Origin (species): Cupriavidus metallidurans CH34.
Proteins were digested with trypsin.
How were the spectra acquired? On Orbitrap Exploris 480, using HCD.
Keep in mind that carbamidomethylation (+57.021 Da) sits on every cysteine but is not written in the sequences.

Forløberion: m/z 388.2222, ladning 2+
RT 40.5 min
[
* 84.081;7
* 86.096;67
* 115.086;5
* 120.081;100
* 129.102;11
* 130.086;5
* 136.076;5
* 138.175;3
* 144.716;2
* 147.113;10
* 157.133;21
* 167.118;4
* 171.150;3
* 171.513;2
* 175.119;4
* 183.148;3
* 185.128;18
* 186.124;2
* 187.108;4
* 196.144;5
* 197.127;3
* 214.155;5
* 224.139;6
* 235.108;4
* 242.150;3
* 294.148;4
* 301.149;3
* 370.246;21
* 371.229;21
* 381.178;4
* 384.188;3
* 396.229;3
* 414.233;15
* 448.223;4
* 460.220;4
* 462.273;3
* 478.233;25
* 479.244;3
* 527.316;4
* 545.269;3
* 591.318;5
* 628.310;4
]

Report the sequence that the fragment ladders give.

Precursor m/z 388.2222 at 2+ works out to 774.430 Da neutral mass.

Starting from water plus a proton (19.018), the y series reads from the C-terminus:
y1 147.113: +128.095 = K
y2 294.148: +147.035 = M(+15.99)
y3 381.178: +87.030 = S
y4 478.233: +97.055 = P
y5 591.318: +113.085 = L/I
Last y -> MH+ (whole peptide): 184.12 = a gap that may be A + L/I (this step gives no order)

These singly charged ions give only part of the sequence: [184.12]LPSM[+15.9949]K. Mass does not tell L from I, so L stands for either.

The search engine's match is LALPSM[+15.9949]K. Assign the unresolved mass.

- LA: calculated 184.121, observed 184.12
Total: 774.431 Da calculated, 774.430 Da from the precursor.

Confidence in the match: very high, 99%
Annotated peaks:
84.08,Imm-K-NH3
86.10,Imm-L/I
129.10,y1-H2O
130.09,y1-NH3
147.11,y1
157.13,a2
167.12,b2-H2O
185.13,b2
294.15,y2
381.18,y3
414.23,y4-CH4SO
460.22,y4-H2O
478.23,y4
527.32,y5-CH4SO
591.32,y5